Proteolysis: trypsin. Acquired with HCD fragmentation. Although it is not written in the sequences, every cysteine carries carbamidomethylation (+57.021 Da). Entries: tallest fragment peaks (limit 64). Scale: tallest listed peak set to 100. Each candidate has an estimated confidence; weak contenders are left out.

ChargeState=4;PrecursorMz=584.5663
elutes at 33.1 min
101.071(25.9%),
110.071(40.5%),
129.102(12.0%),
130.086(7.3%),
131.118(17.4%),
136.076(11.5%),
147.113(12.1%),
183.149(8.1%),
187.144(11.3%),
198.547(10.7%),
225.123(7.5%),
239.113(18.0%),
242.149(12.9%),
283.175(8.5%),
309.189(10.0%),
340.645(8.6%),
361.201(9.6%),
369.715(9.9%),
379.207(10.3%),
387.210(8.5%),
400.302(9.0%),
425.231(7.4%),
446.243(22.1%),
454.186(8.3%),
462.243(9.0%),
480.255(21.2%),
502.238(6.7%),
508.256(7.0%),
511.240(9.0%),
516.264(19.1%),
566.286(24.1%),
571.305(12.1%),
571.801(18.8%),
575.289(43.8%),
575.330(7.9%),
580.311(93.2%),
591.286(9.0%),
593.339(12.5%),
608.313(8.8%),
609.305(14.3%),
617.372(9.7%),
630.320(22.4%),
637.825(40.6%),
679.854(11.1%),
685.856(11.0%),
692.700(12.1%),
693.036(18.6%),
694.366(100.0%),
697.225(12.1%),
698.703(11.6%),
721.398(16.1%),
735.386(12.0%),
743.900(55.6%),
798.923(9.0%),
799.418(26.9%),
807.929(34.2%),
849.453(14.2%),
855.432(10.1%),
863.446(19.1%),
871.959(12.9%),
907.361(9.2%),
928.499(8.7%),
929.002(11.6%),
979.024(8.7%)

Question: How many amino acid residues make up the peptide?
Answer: Length: 19 residues.

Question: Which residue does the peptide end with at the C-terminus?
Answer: K, that is, lysine.

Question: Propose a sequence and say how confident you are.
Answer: LQHTLQQVLDQREEVRQSK (99%)

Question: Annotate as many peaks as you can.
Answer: 147.113 is y(1), 617.372 is y(5), 309.189 is y(5) 2+, 580.311 is y(9) 2+, 387.210 is y(9) 3+, 637.825 is y(10) 2+, 694.366 is y(11) 2+, 743.900 is y(12) 2+, 807.929 is y(13) 2+, 871.959 is y(14) 2+, 928.499 is y(15) 2+, 979.024 is y(16) 2+, 698.703 is y(17) 3+, 242.149 is b(2), 379.207 is b(3), 480.255 is b(4), 593.339 is b(5), 721.398 is b(6), 361.201 is b(6) 2+, 849.453 is b(7), 425.231 is b(7) 2+, 129.102 is y(1)-H2O, 130.086 is y(1)-NH3, 571.305 is y(9)-H2O 2+, 571.801 is y(9)-NH3 2+, 685.856 is y(11)-NH3 2+, 735.386 is y(12)-NH3 2+, 798.923 is y(13)-H2O 2+, 799.418 is y(13)-NH3 2+, 863.446 is y(14)-NH3 2+, 225.123 is b(2)-NH3, 462.243 is b(4)-H2O, 575.330 is b(5)-H2O, 239.113 is internal-HT, 101.071 is immonium Q, 110.071 is immonium H, 929.002 is y(15) 2+ isotope

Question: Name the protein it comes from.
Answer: DNA fragmentation factor subunit alpha (DFFA, O00273), residues 171 to 189.

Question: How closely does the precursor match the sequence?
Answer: Referenced to the computed m/z of 584.5674, the error is -1.8 ppm.